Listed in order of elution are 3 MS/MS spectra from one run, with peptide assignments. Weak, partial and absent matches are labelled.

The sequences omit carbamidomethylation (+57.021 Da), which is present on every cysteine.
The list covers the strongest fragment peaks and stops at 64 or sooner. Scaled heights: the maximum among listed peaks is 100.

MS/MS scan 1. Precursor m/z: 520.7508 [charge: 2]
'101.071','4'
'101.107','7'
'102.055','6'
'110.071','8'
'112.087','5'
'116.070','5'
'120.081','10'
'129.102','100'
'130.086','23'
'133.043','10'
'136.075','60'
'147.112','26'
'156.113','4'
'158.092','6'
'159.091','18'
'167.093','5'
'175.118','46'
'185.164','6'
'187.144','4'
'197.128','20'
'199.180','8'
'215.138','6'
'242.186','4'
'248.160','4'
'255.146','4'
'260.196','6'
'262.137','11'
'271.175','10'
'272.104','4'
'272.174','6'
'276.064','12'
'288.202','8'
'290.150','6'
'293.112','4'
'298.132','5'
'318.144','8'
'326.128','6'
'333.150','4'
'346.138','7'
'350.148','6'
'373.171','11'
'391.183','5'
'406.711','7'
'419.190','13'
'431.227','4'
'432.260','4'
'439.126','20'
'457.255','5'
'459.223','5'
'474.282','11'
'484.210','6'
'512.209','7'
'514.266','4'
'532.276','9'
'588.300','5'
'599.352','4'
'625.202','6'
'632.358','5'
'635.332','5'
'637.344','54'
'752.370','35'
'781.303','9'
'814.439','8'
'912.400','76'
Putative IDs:
  KCDYWIR - 0.99
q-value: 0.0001 | Source protein: Neutrophil gelatinase-associated lipocalin (LCN2, P80188) | Species: Homo sapiens | Measured neutral mass: 1039.487 Da
Matched peaks: a1 101.107; Imm-R-NH3 112.087; Imm-C(cam) 133.043; Imm-Y 136.075; y1-NH3 158.092; Imm-W 159.091; y1 175.118; y2-NH3 271.175; b2-NH3 272.104; CD internal 276.064; y2 288.202; YW internal 350.148; CDY internal 439.126; y3-NH3 457.255; y3 474.282; CDYW internal 625.202; y4 637.344; y5 752.370; y6 912.400

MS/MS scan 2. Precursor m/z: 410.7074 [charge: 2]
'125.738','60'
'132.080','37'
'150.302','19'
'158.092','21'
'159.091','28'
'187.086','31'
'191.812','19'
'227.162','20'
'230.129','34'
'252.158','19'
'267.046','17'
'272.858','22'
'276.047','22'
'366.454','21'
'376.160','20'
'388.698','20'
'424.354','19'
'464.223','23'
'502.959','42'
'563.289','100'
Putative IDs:
  WAAYGPR - 0.60
  anything else - 0.40
Measured neutral mass: 819.400 Da
Matched peaks: y1-NH3 158.092; Imm-W 159.091; a2 230.129; y5 563.289

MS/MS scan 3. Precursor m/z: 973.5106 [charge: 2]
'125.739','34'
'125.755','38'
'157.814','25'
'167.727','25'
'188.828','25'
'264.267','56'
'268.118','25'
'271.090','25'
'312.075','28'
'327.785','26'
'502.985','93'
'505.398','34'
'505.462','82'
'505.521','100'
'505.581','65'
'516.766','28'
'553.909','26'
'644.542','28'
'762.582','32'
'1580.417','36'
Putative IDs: none found
Measured neutral mass: 1945.007 Da

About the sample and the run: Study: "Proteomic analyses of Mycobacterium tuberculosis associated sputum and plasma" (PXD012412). Species in the dataset: Mycobacterium tuberculosis and Homo sapiens. The sample: extract: FASP tryptic digest. Protease: trypsin. Setup: Q Exactive, HCD.